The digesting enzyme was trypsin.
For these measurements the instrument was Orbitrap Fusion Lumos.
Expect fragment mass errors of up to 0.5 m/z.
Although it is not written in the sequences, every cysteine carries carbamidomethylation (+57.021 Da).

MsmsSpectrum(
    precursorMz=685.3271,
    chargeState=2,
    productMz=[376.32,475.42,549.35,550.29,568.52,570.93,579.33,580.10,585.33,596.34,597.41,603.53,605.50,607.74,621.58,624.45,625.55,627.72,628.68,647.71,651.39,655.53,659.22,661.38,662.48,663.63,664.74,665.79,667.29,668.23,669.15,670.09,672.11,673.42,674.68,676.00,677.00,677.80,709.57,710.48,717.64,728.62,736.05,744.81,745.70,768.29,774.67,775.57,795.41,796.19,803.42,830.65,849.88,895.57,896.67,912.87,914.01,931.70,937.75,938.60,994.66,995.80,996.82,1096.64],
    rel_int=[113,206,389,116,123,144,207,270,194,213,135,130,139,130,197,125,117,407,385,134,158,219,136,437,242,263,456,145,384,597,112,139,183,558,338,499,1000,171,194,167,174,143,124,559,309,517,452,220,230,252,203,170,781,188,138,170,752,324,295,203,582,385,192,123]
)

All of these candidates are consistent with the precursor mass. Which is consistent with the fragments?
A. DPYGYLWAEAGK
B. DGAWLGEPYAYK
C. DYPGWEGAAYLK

Pick A, DPYGYLWAEAGK. b and y ion matches: 11 for A, 1 for B and 4 for C.

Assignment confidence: 0.99
Explained peaks:
376.32 b3+
475.42 y5+
596.34 b5+
661.38 y6+
662.48 y6+ 13C
709.57 b6+
774.67 y7+
775.57 y7+ 13C
895.57 b7+
896.67 b7+ 13C
937.75 y8+
938.60 y8+ 13C
994.66 y9+
995.80 y9+ 13C